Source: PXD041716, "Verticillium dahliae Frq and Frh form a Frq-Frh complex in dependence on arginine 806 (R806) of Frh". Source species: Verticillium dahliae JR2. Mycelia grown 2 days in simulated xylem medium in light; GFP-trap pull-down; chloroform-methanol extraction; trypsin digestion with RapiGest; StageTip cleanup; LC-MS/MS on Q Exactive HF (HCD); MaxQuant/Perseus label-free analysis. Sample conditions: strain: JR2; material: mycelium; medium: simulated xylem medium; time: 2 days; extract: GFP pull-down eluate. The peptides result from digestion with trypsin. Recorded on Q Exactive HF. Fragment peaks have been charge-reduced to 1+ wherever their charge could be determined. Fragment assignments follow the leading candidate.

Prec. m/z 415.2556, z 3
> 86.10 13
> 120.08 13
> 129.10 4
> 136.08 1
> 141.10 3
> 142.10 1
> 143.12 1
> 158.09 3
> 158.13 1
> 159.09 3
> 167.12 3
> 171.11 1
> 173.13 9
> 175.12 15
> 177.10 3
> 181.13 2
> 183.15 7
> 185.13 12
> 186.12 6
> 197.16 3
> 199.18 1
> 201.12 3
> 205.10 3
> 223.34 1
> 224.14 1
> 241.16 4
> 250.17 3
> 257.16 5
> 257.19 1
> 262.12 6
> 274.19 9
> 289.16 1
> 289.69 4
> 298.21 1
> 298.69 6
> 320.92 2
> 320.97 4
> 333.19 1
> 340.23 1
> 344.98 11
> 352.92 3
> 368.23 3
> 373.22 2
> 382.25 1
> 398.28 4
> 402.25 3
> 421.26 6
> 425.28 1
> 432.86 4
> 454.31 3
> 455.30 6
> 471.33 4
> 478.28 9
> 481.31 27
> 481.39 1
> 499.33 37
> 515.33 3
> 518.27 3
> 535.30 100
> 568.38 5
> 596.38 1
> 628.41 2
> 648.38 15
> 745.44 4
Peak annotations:
ion	m/z
y1 +R	175.12
y2 +V	274.19
y3 +F	421.26
y4 +G	478.28
y5 +G	535.30
y6 +L	648.38
y7 +P	745.44
y7++	373.22
b1 +[Carbamidomethyl]-K	186.12
b3 +VI	398.28
b4 +T	499.33
b4++	250.17
b5 +P	596.38
b5++	298.69
y1-NH3	158.09
y2-NH3	257.16
y5-NH3	518.27
b4-H2O	481.31
b4-H2O++	241.16
b5-H2O++	289.69
a1	158.13
a2	257.19
a4	471.33
a5	568.38
LG-CO internal	143.12
LG internal	171.11
GF-CO internal	177.10
GF internal	205.10
GGF internal	262.12
ITPL internal	425.28
imm L/I	86.10
imm F	120.08
Candidate: [Carbamidomethyl]-KVITPLGGFVR (leaning); else K[Carbamidomethyl]VITPLGGFVR (doubtful)
Source protein: Large ribosomal subunit protein uL3 (BJF96_g443, A0A2J8CI74)
Location: 304-314
Protein's organism: Verticillium dahliae
Precursor neutral mass: 1242.745 Da